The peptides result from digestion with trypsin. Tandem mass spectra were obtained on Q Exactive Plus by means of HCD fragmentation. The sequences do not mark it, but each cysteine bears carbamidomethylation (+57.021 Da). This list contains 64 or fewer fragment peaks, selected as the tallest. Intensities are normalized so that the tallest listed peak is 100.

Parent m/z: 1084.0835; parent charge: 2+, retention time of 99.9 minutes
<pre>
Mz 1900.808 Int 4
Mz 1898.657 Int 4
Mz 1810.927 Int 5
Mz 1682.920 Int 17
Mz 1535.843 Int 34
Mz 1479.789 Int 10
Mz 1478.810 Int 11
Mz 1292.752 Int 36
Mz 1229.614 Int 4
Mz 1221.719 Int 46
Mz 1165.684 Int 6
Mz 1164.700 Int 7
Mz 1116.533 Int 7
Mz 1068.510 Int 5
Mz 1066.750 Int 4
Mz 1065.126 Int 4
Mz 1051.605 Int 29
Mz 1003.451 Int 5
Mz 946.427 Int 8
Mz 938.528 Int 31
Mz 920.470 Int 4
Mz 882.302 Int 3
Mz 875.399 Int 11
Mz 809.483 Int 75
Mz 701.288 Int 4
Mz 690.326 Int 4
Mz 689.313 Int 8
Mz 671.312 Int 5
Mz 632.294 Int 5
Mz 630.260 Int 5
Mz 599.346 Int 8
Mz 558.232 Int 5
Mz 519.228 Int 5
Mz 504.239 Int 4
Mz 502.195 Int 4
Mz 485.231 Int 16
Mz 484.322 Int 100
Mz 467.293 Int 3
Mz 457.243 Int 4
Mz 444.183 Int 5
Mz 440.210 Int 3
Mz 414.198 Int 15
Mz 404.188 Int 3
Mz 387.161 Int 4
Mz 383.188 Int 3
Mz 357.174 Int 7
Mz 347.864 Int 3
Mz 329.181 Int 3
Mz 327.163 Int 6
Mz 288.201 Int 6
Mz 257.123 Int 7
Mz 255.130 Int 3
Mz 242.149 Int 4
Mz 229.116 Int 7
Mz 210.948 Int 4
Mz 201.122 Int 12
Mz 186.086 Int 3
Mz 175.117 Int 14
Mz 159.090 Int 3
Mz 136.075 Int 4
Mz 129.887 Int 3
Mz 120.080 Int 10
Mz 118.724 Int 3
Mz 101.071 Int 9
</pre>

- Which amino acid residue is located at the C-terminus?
  R (arginine).

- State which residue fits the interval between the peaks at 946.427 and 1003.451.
  The gap amounts to 57.024; the matching residue is glycine (G) at residue mass 57.021.

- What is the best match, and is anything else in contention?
  DIQGAFGWAGLLEPIDPVLR [0.99]

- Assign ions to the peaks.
  175.117 (y1) | 288.201 (y2) | 484.322 (y4) | 599.346 (y5) | 809.483 (y7) | 938.528 (y8) | 1051.605 (y9) | 1164.700 (y10) | 1221.719 (y11) | 1292.752 (y12) | 1478.810 (y13) | 1535.843 (y14) | 1682.920 (y15) | 229.116 (b2) | 357.174 (b3) | 414.198 (b4) | 485.231 (b5) | 632.294 (b6) | 689.313 (b7) | 875.399 (b8) | 946.427 (b9) | 1003.451 (b10) | 1116.533 (b11) | 1229.614 (b12) | 467.293 (y4-NH3) | 671.312 (b7-H2O) | 201.122 (a2) | 329.181 (a3) | 186.086 (internal-QG) | 242.149 (internal-IQ) | 257.123 (internal-QGA) | 404.188 (internal-QGAF) | 101.071 (immonium Q) | 120.080 (immonium F) | 159.090 (immonium W)

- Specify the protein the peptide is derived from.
  Fungal lipase-type domain-containing protein (AXG93_3036s1290, A0A176W9C8), residues 223 to 242; number of other genes with the same peptide: 1.

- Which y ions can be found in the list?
  y1, y2, y4, y5, y7, y8, y9, y10, y11, y12, y13, y14 and y15.

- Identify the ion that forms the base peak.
  Assignment for m/z 484.322: y4, i.e. the last 4 residues (PVLR), charge 1+.

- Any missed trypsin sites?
  No missed cleavages.